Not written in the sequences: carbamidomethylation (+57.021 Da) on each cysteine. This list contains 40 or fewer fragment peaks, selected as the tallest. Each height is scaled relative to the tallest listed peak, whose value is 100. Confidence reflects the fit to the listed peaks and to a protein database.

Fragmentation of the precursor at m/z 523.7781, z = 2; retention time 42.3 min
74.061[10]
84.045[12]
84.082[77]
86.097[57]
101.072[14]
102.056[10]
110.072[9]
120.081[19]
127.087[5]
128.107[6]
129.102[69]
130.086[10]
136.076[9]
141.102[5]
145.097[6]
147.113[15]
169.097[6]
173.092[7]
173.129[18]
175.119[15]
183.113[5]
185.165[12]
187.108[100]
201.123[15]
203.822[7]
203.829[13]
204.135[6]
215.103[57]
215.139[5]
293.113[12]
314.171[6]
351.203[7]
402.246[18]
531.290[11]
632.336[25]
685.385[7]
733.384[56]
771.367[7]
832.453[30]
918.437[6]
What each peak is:
m/z 74.061: immonium T
m/z 84.045: immonium E-H2O
m/z 86.097: immonium L/I
m/z 102.056: immonium E
m/z 173.129: int(VT-CO)
m/z 175.119: y1
m/z 183.113: int(VT-H2O)
m/z 187.108: a2
m/z 201.123: int(VT)
m/z 215.103: b2
m/z 314.171: b3
m/z 402.246: y4
m/z 531.290: y5
m/z 632.336: y6
m/z 733.384: y7
m/z 832.453: y8
ID: DVVTTEGGLR [firm]
Modified residues: none
Elemental formula: C43H75N13O17
Mass error: +1.2 ppm
Explained intensity: 57%
Bond coverage: 6 of 9
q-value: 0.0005

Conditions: Protease for the digest: trypsin. The instrument in this experiment was Q Exactive.